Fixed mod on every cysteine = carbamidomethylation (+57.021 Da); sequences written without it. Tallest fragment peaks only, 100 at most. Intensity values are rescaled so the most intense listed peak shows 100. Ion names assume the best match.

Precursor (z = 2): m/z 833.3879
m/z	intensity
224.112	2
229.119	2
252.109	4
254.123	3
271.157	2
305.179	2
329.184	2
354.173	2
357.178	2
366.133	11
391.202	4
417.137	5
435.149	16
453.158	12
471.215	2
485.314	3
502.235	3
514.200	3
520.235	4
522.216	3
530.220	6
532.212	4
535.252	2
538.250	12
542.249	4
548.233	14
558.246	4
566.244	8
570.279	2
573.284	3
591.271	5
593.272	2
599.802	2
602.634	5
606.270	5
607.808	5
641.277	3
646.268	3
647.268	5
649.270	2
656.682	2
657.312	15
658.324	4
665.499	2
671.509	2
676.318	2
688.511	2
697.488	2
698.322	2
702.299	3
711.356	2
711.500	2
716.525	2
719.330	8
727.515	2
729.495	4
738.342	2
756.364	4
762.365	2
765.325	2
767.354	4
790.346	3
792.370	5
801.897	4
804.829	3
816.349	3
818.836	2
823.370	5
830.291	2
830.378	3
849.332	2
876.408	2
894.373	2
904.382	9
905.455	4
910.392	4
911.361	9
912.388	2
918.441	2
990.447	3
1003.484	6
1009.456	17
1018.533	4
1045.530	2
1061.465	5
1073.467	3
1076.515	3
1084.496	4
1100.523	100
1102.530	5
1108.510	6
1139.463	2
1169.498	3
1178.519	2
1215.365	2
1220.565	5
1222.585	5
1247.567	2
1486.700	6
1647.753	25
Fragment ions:
* 591.27 = y5
* 719.33 = y6
* 1003.48 = y9
* 502.24 = y9^2
* 1100.52 = y10
* 366.13 = b3
* 453.16 = b4
* 566.24 = b5
* 762.37 = b7
* 876.41 = b8
* 702.30 = y6-NH3
* 542.25 = y10-NH3^2
* 435.15 = b4-H2O
* 548.23 = b5-H2O
* 538.25 = a5
Candidates, best first:
* SYDSLPVNAQEAESR: 98%
Modifications: none; Calculated monoisotopic mass: 1664.7642 Da; Precursor error: -1.8 ppm; Cleavages seen: 8 of 14; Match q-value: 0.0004; Residues whose order the peaks leave open: S1-D3, E11-R15

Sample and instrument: Protease: trypsin. Data acquired on timsTOF Pro.